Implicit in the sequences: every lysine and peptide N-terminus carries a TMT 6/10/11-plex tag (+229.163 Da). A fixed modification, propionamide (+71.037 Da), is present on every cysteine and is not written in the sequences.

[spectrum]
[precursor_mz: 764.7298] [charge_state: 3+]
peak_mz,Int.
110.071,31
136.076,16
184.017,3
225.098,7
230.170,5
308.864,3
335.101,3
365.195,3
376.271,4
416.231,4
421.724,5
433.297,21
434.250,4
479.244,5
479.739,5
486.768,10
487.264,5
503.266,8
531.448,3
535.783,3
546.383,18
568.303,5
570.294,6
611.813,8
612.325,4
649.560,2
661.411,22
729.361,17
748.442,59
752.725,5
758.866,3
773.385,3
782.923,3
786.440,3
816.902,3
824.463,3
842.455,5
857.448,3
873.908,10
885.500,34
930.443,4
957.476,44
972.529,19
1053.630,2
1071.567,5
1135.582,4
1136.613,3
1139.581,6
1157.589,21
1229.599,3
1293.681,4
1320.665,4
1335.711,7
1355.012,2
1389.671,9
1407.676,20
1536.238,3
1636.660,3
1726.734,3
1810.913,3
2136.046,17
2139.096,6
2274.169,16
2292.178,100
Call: GESPELDLSYSHSDLGK
Posterior probability: 99%
Modified residues: only the fixed ones | Molecular formula: C94[13C]8H160N22[15N]2O35 | Calculated mass: 2291.1687 Da | Precursor error: -0.5 ppm | Explained intensity: 78% | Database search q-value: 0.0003
Peaks accounted for: 110.071 is imm. H; 136.076 is imm. Y; 225.098 is internal SH; 230.170 is tag ion; 376.271 is y1; 416.231 is b2; 433.297 is y2; 434.250 is y6-18^2; 486.768 is y7^2; 503.266 is b3; 546.383 is y3; 568.303 is y8^2; 611.813 is y9^2; 661.411 is y4; 729.361 is b5; 748.442 is y5; 842.455 is b6; 873.908 is b14^2; 885.500 is y6; 930.443 is b15^2; 957.476 is b7; 972.529 is y7; 1135.582 is y8; 1139.581 is b9-18; 1157.589 is b9; 1320.665 is b10; 1335.711 is y10; 1389.671 is b11-18; 1407.676 is b11; 2292.178 is precursor

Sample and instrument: The biological material was derived from Mus musculus. Experimental condition: material: brain myelin; mixed conditions: wild type and FA2H knockout at 6, 13 and 17 months. Proteolytic enzyme: trypsin. Instrument | LTQ Orbitrap Velos. Where isotope peaks gave a fragment's charge, it was converted to its singly charged m/z.